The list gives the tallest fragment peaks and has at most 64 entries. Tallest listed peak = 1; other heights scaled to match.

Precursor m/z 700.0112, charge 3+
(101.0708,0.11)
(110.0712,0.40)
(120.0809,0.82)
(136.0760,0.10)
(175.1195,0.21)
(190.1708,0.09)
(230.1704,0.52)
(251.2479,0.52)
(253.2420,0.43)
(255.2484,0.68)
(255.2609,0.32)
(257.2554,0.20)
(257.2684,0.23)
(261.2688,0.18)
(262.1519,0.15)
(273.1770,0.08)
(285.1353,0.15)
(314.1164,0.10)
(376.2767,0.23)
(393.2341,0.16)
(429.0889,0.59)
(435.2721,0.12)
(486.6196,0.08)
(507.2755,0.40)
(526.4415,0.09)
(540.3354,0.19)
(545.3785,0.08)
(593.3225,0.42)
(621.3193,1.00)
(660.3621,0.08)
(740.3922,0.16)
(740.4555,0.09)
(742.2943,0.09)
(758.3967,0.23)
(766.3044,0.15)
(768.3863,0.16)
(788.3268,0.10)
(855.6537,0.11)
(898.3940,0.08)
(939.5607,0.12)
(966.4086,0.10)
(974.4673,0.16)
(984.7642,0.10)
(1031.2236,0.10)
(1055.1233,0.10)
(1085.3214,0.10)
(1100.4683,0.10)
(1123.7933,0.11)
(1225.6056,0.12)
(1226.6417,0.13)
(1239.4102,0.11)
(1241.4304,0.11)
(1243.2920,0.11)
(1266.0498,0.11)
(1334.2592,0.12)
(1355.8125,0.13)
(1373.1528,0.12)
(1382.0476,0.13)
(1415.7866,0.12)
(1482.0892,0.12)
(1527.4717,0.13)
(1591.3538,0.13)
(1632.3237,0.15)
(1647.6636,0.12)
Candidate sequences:
1. [TMT6plex]-YNNFQVETDGEHFLR	high, 99%
Modifications: a TMT 6/10/11-plex tag on the N-terminus | Formula: C91[13C]4H137N24[15N]O29 | Monoisotopic mass: 2097.0119 Da | Error: -0.0 ppm | Matched intensity: 40% | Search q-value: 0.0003 | Observed mass: 2097.012 Da
Matched peaks:
* 175.12 = y1
* 435.27 = y3
* 758.40 = y6
* 974.47 = y8
* 393.23 = b1
* 507.28 = b2
* 621.32 = b3
* 768.39 = b4
* 1225.61 = b8
* 740.39 = y6-H2O
* 593.32 = a3
* 101.07 = imm. Q
* 110.07 = imm. H
* 120.08 = imm. F
* 136.08 = imm. Y
* 230.17 = whole tag

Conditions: The sample derives from Cyprinodon variegatus. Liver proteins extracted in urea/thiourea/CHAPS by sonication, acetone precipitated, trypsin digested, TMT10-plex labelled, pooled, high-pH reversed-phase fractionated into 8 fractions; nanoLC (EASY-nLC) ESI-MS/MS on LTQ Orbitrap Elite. Sample conditions: run type: fraction series; material: liver; sex: male; TMT mix: 5 ethinyl estradiol 100 ng/L pools and 5 solvent control (DMSO) pools; time: 7 days exposure. Cleaved with trypsin. Measurements were performed with LTQ Orbitrap Elite as the instrument.